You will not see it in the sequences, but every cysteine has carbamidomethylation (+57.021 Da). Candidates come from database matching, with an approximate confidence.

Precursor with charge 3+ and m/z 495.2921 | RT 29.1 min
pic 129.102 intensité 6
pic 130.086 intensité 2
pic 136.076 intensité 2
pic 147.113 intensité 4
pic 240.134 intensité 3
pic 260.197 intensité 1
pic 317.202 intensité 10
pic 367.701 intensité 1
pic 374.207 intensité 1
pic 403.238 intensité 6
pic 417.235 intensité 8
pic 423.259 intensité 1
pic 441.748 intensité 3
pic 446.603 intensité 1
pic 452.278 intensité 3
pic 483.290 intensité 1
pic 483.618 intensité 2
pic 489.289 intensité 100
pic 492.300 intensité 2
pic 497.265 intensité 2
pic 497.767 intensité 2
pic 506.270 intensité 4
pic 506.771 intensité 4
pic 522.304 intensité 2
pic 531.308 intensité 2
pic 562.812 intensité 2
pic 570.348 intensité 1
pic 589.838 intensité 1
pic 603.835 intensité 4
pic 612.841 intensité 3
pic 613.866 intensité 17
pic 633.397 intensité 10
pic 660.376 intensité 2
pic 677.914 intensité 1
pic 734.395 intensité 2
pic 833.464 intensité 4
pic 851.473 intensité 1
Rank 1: EKSRPPGVPIYIK (99%)
Elemental formula: C69H114N18O18 | Calculated monoisotopic mass: 1482.8558 Da
Peak labels: 129.10 y1-18 | 130.09 y1-17 | 136.08 immonium Y | 147.11 y1 | 240.13 b2-18 | 260.20 y2 | 317.20 y5^2 | 367.70 b7-18^2 | 374.21 int(PIY) | 417.24 b8-18^2 | 423.26 y3 | 452.28 y12^3 | 489.29 precursor-18^3 | 492.30 y9^2 | 522.30 b10-18^2 | 531.31 b10^2 | 570.35 y10^2 | 603.84 b11-18^2 | 612.84 b11^2 | 613.87 y11^2 | 633.40 y5 | 660.38 b12-18^2 | 677.91 y12^2 | 734.40 b7-18 | 833.46 b8-18 | 851.47 b8

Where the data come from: Conditions of this sample: run type: standard. The data were collected using HCD fragmentation. The peptides are synthetic standards.